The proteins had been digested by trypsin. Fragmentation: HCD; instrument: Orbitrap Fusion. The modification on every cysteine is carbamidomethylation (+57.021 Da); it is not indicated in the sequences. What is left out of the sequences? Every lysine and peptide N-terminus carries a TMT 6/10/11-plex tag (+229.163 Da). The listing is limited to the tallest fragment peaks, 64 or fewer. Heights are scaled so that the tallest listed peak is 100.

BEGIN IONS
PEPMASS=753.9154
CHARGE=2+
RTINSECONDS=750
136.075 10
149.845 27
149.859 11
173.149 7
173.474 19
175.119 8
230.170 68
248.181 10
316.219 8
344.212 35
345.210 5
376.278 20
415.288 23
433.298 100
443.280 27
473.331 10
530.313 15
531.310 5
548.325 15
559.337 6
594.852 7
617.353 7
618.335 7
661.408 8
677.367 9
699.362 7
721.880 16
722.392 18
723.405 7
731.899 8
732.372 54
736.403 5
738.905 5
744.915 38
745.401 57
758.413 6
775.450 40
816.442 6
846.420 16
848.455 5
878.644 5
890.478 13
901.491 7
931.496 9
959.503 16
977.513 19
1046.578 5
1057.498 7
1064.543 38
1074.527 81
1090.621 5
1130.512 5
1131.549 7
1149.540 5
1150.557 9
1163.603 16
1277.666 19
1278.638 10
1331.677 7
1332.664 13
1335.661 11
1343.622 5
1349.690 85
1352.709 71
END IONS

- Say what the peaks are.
  376.28  y1
433.30  y2
548.33  y3
661.41  y4
775.45  y5
890.48  y6
977.51  y7
1064.54  y8
1163.60  y9
344.21  b1
443.28  b2
530.31  b3
617.35  b4
732.37  b5
846.42  b6
959.50  b7
1074.53  b8
1131.55  b9
1057.50  b8-NH3
316.22  a1
415.29  a2
744.92  parent-H2O++
745.40  parent-NH3++
230.17  intact tag

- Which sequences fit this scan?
  1) NVSSDNLDGK, high, 99%

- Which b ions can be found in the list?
  b1, b2, b3, b4, b5, b6, b7, b8 and b9.

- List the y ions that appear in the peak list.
  y1, y2, y3, y4, y5, y6, y7, y8 and y9.

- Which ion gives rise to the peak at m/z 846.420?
  m/z 846.420, ion b6, the first 6 residues (NVSSDN), charge 1+.